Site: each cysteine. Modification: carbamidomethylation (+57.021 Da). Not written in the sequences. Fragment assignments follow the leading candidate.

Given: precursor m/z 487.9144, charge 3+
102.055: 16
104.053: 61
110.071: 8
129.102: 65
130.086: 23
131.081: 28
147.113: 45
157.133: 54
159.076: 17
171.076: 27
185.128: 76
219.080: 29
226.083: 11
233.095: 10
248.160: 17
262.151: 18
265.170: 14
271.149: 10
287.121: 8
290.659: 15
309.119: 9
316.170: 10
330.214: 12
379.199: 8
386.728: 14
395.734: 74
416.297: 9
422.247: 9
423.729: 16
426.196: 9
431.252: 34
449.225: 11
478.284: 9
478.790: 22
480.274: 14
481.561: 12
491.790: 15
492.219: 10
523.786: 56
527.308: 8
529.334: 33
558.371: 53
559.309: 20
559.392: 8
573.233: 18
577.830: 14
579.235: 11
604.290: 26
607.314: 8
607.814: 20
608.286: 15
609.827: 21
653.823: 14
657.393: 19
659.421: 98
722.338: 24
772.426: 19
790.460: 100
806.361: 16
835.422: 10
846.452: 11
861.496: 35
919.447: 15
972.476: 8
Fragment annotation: 102.06 (a1), 104.05 (M immonium), 129.10 (y1-H2O), 130.09 (y1-NH3), 147.11 (y1), 226.08 (b2-H2O), 423.73 (y7++), 480.27 (y8++), 491.79 (y9-CH4SO++), 523.79 (y9++), 527.31 (y10-CH4SO++), 559.31 (y10++), 577.83 (y11-CH4SO++), 609.83 (y11++), 846.45 (y7)
Matches:
1. ENTASIGREPM(ox)IK (highly likely, 90%)
Formula: C60H104N18O22S
Matched intensity: 26%
Bonds covered: 6 of 12
Observed mass: 1460.721 Da
Order not fixed by the main ion series: E1-N2, G7-I12
Looks chimeric with: LAMTAAIRK, charge 2, m/z 487.79; its peaks: 185.13 (b2), 316.17 (b3), 416.30 (y3), 558.37 (y5), 659.42 (y6), 790.46 (y7), 861.50 (y8)

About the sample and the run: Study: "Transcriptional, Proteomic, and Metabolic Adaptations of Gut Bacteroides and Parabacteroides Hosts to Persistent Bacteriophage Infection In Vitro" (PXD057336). The enzyme used for digestion was trypsin. For these measurements the instrument was Orbitrap Exploris 480 and fragmentation was done by HCD.